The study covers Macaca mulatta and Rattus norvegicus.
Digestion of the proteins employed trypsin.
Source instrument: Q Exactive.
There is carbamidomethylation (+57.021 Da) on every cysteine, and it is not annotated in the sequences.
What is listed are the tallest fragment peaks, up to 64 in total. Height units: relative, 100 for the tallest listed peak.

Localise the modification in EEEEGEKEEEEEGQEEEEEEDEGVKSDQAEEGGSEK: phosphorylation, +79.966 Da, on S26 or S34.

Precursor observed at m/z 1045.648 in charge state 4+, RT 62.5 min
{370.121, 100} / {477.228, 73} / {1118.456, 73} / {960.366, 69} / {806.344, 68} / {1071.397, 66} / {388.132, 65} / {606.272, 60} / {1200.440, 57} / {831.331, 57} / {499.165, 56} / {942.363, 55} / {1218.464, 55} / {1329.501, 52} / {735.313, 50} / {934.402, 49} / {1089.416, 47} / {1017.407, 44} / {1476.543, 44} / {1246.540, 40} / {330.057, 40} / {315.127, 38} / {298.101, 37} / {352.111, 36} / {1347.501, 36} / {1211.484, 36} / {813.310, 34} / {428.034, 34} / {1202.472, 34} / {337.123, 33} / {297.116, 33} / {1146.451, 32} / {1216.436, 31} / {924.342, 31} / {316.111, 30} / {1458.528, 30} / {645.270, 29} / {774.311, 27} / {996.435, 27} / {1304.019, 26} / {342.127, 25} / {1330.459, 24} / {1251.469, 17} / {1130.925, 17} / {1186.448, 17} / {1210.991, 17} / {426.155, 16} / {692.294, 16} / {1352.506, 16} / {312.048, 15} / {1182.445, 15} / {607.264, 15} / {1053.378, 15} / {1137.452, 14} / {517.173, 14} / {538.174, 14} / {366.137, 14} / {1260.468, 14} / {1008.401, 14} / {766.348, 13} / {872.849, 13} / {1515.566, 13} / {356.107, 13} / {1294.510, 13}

Site: S26. Peptide: EEEEGEKEEEEEGQEEEEEEDEGVKS[+79.9663]DQAEEGGSEK. y5+ at 477.228, y6+ at 606.272 and y7+ at 735.313 can be explained by S26 but not by S34.

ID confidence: secure, 99%
Interpreted peaks:
m/z 477.228: y5+
m/z 606.272: y6+
m/z 735.313: y7+
m/z 806.344: y8+
m/z 934.402: y9+
m/z 1216.436: y11+
m/z 872.849: y16++
m/z 1130.925: y20++
m/z 1352.506: y24++
m/z 388.132: b3+
m/z 517.173: b4+
m/z 831.331: b7+
m/z 960.366: b8+
m/z 1089.416: b9+
m/z 1218.464: b10+
m/z 1347.501: b11+
m/z 1476.543: b12+
m/z 1118.456: y11-H3PO4+
m/z 1246.540: y12-H3PO4+
m/z 766.348: y15-H3PO4++
m/z 1017.407: y19-H3PO4++
m/z 1146.451: y21-H3PO4++
m/z 1186.448: y21-H2O++
m/z 1210.991: y22-H3PO4++
m/z 1251.469: y22-NH3++
m/z 370.121: b3-H2O+
m/z 499.165: b4-H2O+
m/z 813.310: b7-H2O+
m/z 942.363: b8-H2O+
m/z 1071.397: b9-H2O+
m/z 1200.440: b10-H2O+
m/z 1329.501: b11-H2O+
m/z 1330.459: b11-NH3+
m/z 1458.528: b12-H2O+
m/z 1515.566: b13-H2O+
m/z 297.116: int(EGQ-H2O)
m/z 298.101: int(EEG-H2O)
m/z 315.127: int(EGQ)
m/z 316.111: int(EEG)
m/z 1211.484: y22-H3PO4++ iso1